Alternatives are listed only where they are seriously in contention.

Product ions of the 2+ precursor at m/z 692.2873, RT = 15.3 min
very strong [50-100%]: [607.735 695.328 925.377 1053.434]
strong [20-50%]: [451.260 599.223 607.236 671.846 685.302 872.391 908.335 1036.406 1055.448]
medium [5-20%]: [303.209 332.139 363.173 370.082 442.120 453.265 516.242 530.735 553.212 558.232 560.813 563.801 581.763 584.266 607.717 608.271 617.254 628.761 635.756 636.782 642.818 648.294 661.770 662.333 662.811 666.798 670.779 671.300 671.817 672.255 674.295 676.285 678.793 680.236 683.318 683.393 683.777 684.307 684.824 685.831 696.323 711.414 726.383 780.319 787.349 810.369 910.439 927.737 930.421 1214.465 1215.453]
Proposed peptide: VAC[Carbamidomethyl]QDDEDYLR (prob. 0.99)
Modifications: carbamidomethylation on C3
Elemental formula: C56H86N16O23S
Calculated monoisotopic mass: 1382.5772 Da
Explained intensity: 34%
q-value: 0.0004
Cleavage: one end was not made by the enzyme
Stretches of unproven order: V1-A2, E7-D8, Y9-R11
Peak assignments:
* 451.260 = y3
* 607.236 = y9²⁺
* 607.735 = y9²⁺ isotope
* 683.777 = prec-NH3²⁺
* 695.328 = y5
* 925.377 = y7
* 1036.406 = y8-NH3
* 1053.434 = y8

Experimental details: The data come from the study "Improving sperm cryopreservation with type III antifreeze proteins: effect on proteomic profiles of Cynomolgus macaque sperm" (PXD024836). Sample conditions: organism: Macaca fascicularis; material: sperm. The protease here was trypsin. Recorded on timsTOF Pro.